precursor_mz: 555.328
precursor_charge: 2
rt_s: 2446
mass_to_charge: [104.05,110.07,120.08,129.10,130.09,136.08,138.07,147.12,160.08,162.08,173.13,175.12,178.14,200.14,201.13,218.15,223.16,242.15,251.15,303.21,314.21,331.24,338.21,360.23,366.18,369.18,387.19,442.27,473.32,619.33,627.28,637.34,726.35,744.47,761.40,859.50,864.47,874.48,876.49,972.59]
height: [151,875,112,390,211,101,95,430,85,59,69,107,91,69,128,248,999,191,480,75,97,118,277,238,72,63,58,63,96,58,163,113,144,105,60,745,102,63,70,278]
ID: HIDASLIGGVK
Est. probability: 99%
Modified residues: none
Calculated monoisotopic mass: 1108.6241 Da
Share of listed intensity explained: 71%
Bond coverage: 8 of 10
Source protein: ATP synthase subunit delta (atpH, A0A1D2JXZ1)
Location: 144-154
Species: Brochothrix thermosphacta
Fragment matches:
147.12	y1
303.21	y3
360.23	y4
473.32	y5
744.47	y8
859.50	y9
972.59	y10
251.15	b2
366.18	b3
637.34	b6
864.47	b9
129.10	y1-H2O
130.09	y1-NH3
619.33	b6-H2O
223.16	a2
173.13	int. SL-CO
201.13	int. SL
314.21	int. SLI
387.19	int. IDAS
110.07	immonium H

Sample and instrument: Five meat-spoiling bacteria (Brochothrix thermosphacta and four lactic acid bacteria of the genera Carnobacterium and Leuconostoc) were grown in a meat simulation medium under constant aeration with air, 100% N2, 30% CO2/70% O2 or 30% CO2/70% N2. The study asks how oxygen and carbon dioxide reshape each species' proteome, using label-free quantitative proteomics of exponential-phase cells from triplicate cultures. The sample: material: bacterial cells; medium: meat simulation medium; time: exponential growth phase. The peptides come from proteins digested with trypsin. Precursors were fragmented using HCD; instrument: Q Exactive HF-X.